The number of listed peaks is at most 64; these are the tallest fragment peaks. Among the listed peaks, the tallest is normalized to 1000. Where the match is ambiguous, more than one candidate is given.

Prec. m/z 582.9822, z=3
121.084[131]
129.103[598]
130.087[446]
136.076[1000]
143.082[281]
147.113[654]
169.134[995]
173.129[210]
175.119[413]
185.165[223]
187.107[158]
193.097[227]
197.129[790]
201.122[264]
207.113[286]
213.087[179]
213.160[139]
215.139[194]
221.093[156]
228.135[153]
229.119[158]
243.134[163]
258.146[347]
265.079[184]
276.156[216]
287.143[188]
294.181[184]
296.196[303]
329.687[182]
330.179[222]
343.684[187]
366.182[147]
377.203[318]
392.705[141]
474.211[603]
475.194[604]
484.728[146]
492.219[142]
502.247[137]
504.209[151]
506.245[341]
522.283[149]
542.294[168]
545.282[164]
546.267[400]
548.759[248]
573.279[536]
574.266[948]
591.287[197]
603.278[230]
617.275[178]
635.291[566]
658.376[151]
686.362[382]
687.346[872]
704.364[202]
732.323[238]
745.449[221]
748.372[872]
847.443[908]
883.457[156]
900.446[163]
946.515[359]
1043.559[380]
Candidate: QPEHVIPVVIEETEK 0.99
Modified residues: none
Chemical formula: C78H127N19O26
Calculated mass: 1745.9200 Da
Precursor mass error: +2.7 ppm
Explained intensity: 68%
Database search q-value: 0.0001
Taxon: Caenorhabditis elegans
Annotation: 129.103 (y1-H2O), 130.087 (y1-NH3), 147.113 (y1), 169.134 (PV-CO internal), 185.165 (VI-CO internal), 197.129 (PV internal), 213.160 (VI internal), 215.139 (IE-CO internal), 243.134 (IE internal), 258.146 (y2-H2O), 276.156 (y2), 287.143 (b5-H2O(2+)), 296.196 (PVV internal), 343.684 (b6-H2O(2+)), 366.182 (y6-NH3(2+)), 377.203 (y3), 392.705 (b7-NH3(2+)), 474.211 (b4-H2O), 475.194 (b4-NH3), 492.219 (b4), 506.245 (y4), 522.283 (y9(2+)), 573.279 (b5-H2O), 574.266 (b5-NH3), 591.287 (b5), 617.275 (y5-H2O), 635.291 (y5), 686.362 (b6-H2O), 687.346 (b6-NH3), 704.364 (b6), 748.372 (y6), 847.443 (y7), 883.457 (b8-NH3), 946.515 (y8), 1043.559 (y9)

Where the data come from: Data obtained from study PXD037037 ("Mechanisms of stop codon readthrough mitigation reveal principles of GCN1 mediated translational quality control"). Organisms in this study: Caenorhabditis elegans and Homo sapiens. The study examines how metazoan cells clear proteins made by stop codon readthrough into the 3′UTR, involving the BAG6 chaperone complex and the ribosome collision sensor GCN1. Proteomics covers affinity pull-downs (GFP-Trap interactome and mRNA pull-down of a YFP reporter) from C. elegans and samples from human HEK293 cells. Digestion: trypsin. Peptides were fragmented with HCD and the spectra were recorded on Q Exactive HF.